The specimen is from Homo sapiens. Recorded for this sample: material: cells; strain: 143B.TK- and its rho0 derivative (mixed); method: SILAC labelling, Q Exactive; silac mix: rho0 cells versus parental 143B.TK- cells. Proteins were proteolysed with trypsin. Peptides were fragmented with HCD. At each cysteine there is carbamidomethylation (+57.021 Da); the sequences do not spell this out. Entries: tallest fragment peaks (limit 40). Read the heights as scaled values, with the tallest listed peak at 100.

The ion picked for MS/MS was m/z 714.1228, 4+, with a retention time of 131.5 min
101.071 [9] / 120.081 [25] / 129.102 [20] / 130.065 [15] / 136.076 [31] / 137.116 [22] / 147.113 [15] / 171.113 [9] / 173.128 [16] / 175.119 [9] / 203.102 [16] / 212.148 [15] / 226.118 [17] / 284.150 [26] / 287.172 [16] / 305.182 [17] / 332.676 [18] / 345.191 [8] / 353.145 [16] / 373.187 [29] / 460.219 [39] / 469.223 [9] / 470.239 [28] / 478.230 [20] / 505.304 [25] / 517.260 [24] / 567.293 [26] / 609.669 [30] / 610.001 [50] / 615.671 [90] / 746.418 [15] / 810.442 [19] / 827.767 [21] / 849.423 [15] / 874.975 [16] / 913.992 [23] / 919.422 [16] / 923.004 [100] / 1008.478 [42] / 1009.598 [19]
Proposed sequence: PFGAPPPADSAPQQNGQPLRPLVPDASK via the M+1 peak [90%]
PTMs: none
Formula: C127H198N36O39
Calculated mass: 2851.4617 Da
Organism: Homo sapiens
Measured neutral mass: 2852.462 Da (M+1 peak)
Stretches of unproven order: P1-A4, P7-A11, P12-Q13, N15-V23, P24-D25, A26-S27
Fragment annotation: 147.113 [y1]; 305.182 [y3]; 517.260 [y5]; 746.418 [y14²⁺]; 810.442 [y15²⁺]; 923.004 [y17²⁺]; 615.671 [y17³⁺]; 373.187 [b4]; 470.239 [b5]; 567.293 [b6]; 1008.478 [b11]; 129.102 [y1-H2O]; 287.172 [y3-H2O]; 913.992 [y17-H2O²⁺]; 919.422 [b10-H2O]; 345.191 [a4]; 226.118 [int PQ]; 478.230 [int PPPAD]; 101.071 [imm. Q]; 120.081 [imm. F]